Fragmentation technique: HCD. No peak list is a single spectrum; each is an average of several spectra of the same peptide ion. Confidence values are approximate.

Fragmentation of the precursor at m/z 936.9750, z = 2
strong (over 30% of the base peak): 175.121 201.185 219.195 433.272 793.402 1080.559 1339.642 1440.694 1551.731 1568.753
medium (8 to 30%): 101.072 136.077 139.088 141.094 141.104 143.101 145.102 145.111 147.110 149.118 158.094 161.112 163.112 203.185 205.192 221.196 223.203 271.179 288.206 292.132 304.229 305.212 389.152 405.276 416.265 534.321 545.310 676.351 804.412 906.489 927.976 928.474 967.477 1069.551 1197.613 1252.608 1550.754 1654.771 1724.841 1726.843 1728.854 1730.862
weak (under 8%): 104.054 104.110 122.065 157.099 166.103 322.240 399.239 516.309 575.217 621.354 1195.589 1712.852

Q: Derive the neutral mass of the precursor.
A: 1871.935 Da, i.e. (m/z − 1.00728) × 2.

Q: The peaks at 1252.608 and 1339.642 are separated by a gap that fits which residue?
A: gap=87.034; residue=serine (S); residue mass=87.032

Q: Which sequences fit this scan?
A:
1. [iTRAQ8plex]-QTSGDLYQMEQIR (confidence 99%)

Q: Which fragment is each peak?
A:
- 433.272: b1
- 1568.753: b11-17
- 175.121: y1
- 1440.694: y12
- 1080.559: y8
- 793.402: b5
- 1339.642: y11
- 416.265: y3
- 928.474: precursor-17^2
- 305.212: intact tag
- 967.477: y7
- 136.077: Imm-Y
- 1252.608: y10
- 906.489: b6
- 405.276: a1
- 101.072: Imm-Q
- 804.412: y6
- 676.351: y5
- 1197.613: b8
- 534.321: b2
- 158.094: y1-17
- 1069.551: b7
- 288.206: y2
- 545.310: y4
- 927.976: precursor-18^2
- 292.132: internal YQ
- 271.179: y2-17
- 389.152: internal QME
- 1195.589: y9
- 516.309: b2-18
- 399.239: y3-17
- 104.054: Imm-M
- 621.354: b3

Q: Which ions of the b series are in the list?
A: b1, b2, b3, b5, b6, b7 and b8.

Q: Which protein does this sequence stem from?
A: N-acetylneuraminate lyase (nanA, P0A6L4), residues 166 to 178.

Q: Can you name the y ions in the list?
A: y1, y2, y3, y4, y5, y6, y7, y8, y9, y10, y11 and y12.

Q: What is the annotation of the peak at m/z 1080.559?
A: The peak at m/z 1080.559 is assigned to y8, which represents the last 8 residues (LYQMEQIR), charge 1+.